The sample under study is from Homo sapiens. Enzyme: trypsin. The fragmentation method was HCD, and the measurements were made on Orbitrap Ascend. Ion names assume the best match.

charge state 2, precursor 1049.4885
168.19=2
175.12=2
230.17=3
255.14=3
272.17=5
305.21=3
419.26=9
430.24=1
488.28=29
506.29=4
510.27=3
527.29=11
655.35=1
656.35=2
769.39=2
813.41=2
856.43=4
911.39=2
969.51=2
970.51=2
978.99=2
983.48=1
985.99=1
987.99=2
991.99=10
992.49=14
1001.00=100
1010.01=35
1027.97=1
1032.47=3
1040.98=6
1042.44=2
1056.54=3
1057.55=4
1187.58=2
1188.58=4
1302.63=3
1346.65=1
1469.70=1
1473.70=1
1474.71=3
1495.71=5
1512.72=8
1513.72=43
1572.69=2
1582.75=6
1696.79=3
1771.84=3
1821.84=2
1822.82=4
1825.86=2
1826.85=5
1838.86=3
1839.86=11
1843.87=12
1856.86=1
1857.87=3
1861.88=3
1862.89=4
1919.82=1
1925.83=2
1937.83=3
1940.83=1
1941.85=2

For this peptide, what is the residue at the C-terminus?
Arginine, symbol R.

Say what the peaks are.
175.12 (y1 +R), 272.17 (y2 +P), 430.24 (y4 +GT), 527.29 (y5 +P), 655.35 (y6 +Q), 769.39 (y7 +N), 856.43 (y8 +S), 969.51 (y9 +L), 1056.54 (y10 +S), 1187.58 (y11 +M), 1512.72 (y14 +PNN), 419.26 (b1 +(tmtpro)-N), 911.39 (b5), 1042.44 (b6 +M), 255.14 (y2-NH3), 510.27 (y5-NH3), 488.28 (b2-H3PO4), 813.41 (b5-H3PO4), 1473.70 (b11-H3PO4), 1040.98 (precursor-NH3 2+), 305.21 (tag ion), 970.51 (y9 isotope), 1057.55 (y10 isotope), 1474.71 (b11-H3PO4 isotope)

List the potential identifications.
(tmtpro)-NS(ph)PNNMSLSNQPGTPR
Assignment confidence: confident, 99%

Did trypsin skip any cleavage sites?
No missed cleavages.

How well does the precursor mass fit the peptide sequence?
The calculated value is m/z 1049.4890, and the resulting error is -0.5 ppm.